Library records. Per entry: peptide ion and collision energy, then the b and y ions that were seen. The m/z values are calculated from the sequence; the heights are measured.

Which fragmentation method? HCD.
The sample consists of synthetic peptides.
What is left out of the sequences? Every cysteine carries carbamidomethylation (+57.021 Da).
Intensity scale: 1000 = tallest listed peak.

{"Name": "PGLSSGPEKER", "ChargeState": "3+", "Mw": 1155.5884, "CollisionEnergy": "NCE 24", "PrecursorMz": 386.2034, "peakList": {"155.081": [116, "b2"], "175.119": [52, "y1"], "216.632": [22, "y3^2"], "268.166": [20, "b3"], "304.162": [42, "y2"], "329.680": [153, "y5^2"], "355.198": [12, "b4"], "358.190": [88, "y6^2"], "401.706": [97, "y7^2"], "432.257": [118, "y3"], "445.222": [331, "y8^2"], "491.746": [9, "b10^2"], "499.251": [64, "b6"], "501.764": [232, "y9^2"], "530.275": [1000, "y10^2"], "561.299": [80, "y4"], "658.352": [71, "y5"], "715.373": [56, "y6"], "725.346": [13, "b8"], "802.405": [49, "y7"], "889.437": [86, "y8"]}}

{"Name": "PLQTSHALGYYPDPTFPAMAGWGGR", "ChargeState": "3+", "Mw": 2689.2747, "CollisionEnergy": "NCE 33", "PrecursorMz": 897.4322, "peakList": {"175.119": [47, "y1"], "211.144": [61, "b2"], "232.140": [15, "y2"], "289.162": [42, "y3"], "302.154": [9, "y6^2"], "332.674": [29, "b6^2"], "339.203": [60, "b3"], "368.193": [65, "b7^2"], "424.735": [20, "b8^2"], "440.250": [20, "b4"], "451.719": [139, "y9^2"], "453.246": [121, "b9^2"], "475.241": [26, "y4"], "525.253": [92, "y10^2"], "527.282": [17, "b5"], "532.263": [117, "y5"], "534.777": [56, "b10^2"], "603.300": [133, "y6"], "616.309": [12, "b11^2"], "624.303": [94, "y12^2"], "664.341": [87, "b6"], "722.349": [26, "b13^2"], "730.343": [27, "y14^2"], "734.340": [122, "y7"], "735.378": [142, "b7"], "805.377": [137, "y8"], "811.875": [15, "y15^2"], "848.462": [123, "b8"], "893.406": [22, "y16^2"], "902.430": [1000, "y9"], "905.484": [125, "b9"], "1049.499": [166, "y10"], "1068.547": [215, "b10"], "1150.546": [73, "y11"], "1231.611": [228, "b11"], "1247.599": [286, "y12"], "1362.626": [34, "y13"], "1443.690": [77, "b13"], "1459.679": [81, "y14"]}}

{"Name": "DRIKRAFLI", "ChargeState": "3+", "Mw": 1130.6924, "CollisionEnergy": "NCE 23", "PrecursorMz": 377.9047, "peakList": {"132.102": [190, "y1"], "245.186": [16, "y2"], "272.135": [4, "b2"], "310.200": [2, "y5^2"], "335.211": [9, "b5^2"], "370.730": [12, "b6^2"], "444.264": [162, "b7^2"], "500.806": [1000, "b8^2"], "619.393": [3, "y5"], "887.521": [2, "b7"]}}

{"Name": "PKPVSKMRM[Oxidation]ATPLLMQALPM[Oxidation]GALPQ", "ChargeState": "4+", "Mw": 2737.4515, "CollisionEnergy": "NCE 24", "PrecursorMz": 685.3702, "peakList": {"147.076": [367, "y1"], "226.155": [67, "b2"], "244.129": [1000, "y2"], "357.213": [30, "y3"], "522.967": [40, "b14^3"], "566.647": [27, "b15^3"], "609.333": [108, "b16^3"], "622.336": [22, "b11^2"], "633.012": [137, "b17^3"], "670.707": [68, "b18^3"], "670.862": [64, "b12^2"], "727.405": [58, "b13^2"], "729.360": [177, "y7"], "771.077": [87, "b21^3"], "783.947": [195, "b14^2"], "794.756": [213, "b22^3"], "832.451": [97, "b23^3"], "842.444": [469, "y8"], "849.467": [65, "b15^2"], "913.481": [64, "y9"], "913.496": [64, "b16^2"], "949.015": [133, "b17^2"], "1005.557": [151, "b18^2"], "1191.630": [98, "b22^2"]}}

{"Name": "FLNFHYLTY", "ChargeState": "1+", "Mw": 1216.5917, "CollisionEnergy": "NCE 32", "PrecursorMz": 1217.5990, "peakList": {"261.160": [103, "b2"], "375.203": [483, "b3"], "522.271": [114, "b4"], "659.330": [916, "b5"], "696.335": [218, "y5"], "822.393": [1000, "b6"], "935.477": [296, "b7"], "1036.525": [120, "b8"]}}

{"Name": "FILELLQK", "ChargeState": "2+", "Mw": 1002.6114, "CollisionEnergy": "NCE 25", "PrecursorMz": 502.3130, "peakList": {"147.113": [31, "y1"], "261.160": [349, "b2"], "275.171": [33, "y2"], "372.237": [47, "y6^2"], "374.244": [27, "b3"], "388.255": [29, "y3"], "428.779": [21, "y7^2"], "501.340": [62, "y4"], "503.286": [14, "b4"], "616.370": [13, "b5"], "630.382": [161, "y5"], "729.455": [6, "b6"], "743.466": [1000, "y6"], "856.550": [69, "y7"]}}

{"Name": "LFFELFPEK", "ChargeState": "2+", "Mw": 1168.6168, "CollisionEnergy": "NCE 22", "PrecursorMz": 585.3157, "peakList": {"147.113": [20, "y1"], "261.160": [440, "b2"], "276.155": [4, "y2"], "373.208": [169, "y3"], "408.228": [54, "b3"], "455.239": [149, "y7^2"], "520.277": [195, "y4"], "528.774": [55, "y8^2"], "537.271": [70, "b4"], "633.361": [115, "y5"], "650.355": [65, "b5"], "762.403": [177, "y6"], "797.423": [58, "b6"], "894.476": [3, "b7"], "909.472": [1000, "y7"], "1023.519": [13, "b8"], "1056.540": [114, "y8"]}}

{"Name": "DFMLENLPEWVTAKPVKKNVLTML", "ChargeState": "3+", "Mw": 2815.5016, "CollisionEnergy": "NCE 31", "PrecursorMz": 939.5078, "peakList": {"132.102": [32, "y1"], "263.103": [1000, "b2"], "263.142": [52, "y2"], "364.190": [21, "y3"], "394.143": [675, "b3"], "477.274": [21, "y4"], "507.227": [155, "b4"], "635.899": [17, "y11^2"], "636.270": [83, "b5"], "690.385": [28, "y6"], "721.942": [21, "y13^2"], "750.313": [42, "b6"], "863.397": [124, "b7"], "946.575": [33, "y8"], "977.563": [941, "y17^2"], "1034.105": [155, "y18^2"], "1091.127": [330, "y19^2"], "1142.697": [166, "y10"], "1155.648": [422, "y20^2"], "1212.190": [269, "y21^2"], "1270.792": [31, "y11"], "1277.691": [62, "b22^2"], "1277.710": [62, "y22^2"]}}

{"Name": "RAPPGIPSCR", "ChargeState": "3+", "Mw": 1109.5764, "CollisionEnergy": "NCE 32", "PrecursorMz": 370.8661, "peakList": {"163.103": [7, "b3^2"], "175.119": [172, "y1"], "211.629": [4, "b4^2"], "228.146": [108, "b2"], "260.121": [266, "y4^2"], "325.198": [43, "b3"], "335.150": [64, "y2"], "422.182": [396, "y3"], "422.251": [17, "b4"], "479.272": [1000, "b5"], "519.234": [747, "y4"], "592.357": [68, "b6"], "632.318": [5, "y5"], "689.340": [7, "y6"]}}

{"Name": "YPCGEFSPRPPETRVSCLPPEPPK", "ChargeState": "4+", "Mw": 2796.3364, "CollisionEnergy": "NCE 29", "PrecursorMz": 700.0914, "peakList": {"147.113": [165, "y1"], "171.113": [25, "y3^2"], "244.166": [275, "y2"], "261.123": [130, "b2"], "341.218": [1000, "y3"], "421.154": [70, "b3"], "653.016": [56, "y17^3"], "674.305": [63, "b17^3"], "690.869": [292, "y12^2"], "709.314": [61, "b12^2"], "712.000": [122, "b18^3"], "731.049": [162, "y19^3"], "774.063": [81, "y20^3"], "793.070": [453, "y21^3"], "819.716": [359, "b21^3"], "846.414": [663, "y22^3"], "852.443": [162, "y15^2"], "878.765": [269, "y23^3"], "1067.496": [78, "b18^2"]}}